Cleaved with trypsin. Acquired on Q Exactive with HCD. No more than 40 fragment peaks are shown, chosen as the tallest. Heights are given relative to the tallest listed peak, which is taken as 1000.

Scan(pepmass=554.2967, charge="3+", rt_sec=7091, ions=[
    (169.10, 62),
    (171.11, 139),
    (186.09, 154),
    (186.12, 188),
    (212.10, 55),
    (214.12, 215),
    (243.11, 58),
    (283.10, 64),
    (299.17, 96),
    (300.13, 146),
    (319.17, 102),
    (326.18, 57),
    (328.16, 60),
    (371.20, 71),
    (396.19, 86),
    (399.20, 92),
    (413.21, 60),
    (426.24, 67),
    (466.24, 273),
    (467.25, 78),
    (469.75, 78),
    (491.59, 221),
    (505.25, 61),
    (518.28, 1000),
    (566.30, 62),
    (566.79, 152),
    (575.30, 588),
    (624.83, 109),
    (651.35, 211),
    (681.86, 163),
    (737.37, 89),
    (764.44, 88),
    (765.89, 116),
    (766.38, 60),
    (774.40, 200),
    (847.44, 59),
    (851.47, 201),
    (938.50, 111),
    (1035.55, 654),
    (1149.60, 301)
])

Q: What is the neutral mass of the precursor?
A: Taking the proton mass 1.00728 off the m/z and then multiplying by 3 gives 1659.868 Da.

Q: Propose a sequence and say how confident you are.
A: IGQNVNPSSIK[Carbamidomethyl]FSGR (confidence 0.90)

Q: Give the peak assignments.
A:
m/z 319.17: y3 +SGR
m/z 466.24: y4 +F
m/z 651.35: y5 +K[Carbamidomethyl]
m/z 326.18: y5²⁺
m/z 764.44: y6 +I
m/z 851.47: y7 +S
m/z 426.24: y7²⁺
m/z 938.50: y8 +S
m/z 469.75: y8²⁺
m/z 1035.55: y9 +P
m/z 518.28: y9²⁺
m/z 1149.60: y10 +N
m/z 575.30: y10²⁺
m/z 624.83: y11²⁺ +V
m/z 681.86: y12²⁺ +N
m/z 774.40: y14²⁺ +GQ
m/z 171.11: b2 +IG
m/z 299.17: b3 +Q
m/z 413.21: b4 +N
m/z 566.30: y10-H2O²⁺
m/z 566.79: y10-NH3²⁺
m/z 737.37: y13-NH3²⁺
m/z 765.89: y14-NH3²⁺
m/z 396.19: b4-NH3
m/z 186.09: GQ internal
m/z 186.12: NV-CO internal
m/z 212.10: NP internal
m/z 214.12: NV internal
m/z 243.11: QN internal
m/z 300.13: GQN internal
m/z 328.16: NVN internal
m/z 399.20: GQNV internal

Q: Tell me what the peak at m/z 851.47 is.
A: The peak at m/z 851.47 belongs to y7, i.e. the last 7 residues (SIKFSGR), charge 1+.

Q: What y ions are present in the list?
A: y3, y4, y5, y6, y7, y8, y9, y10, y11, y12 and y14.

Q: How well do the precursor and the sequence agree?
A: The calculated m/z is 554.2970, so the error is -0.6 ppm.

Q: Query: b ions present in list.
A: b2, b3 and b4.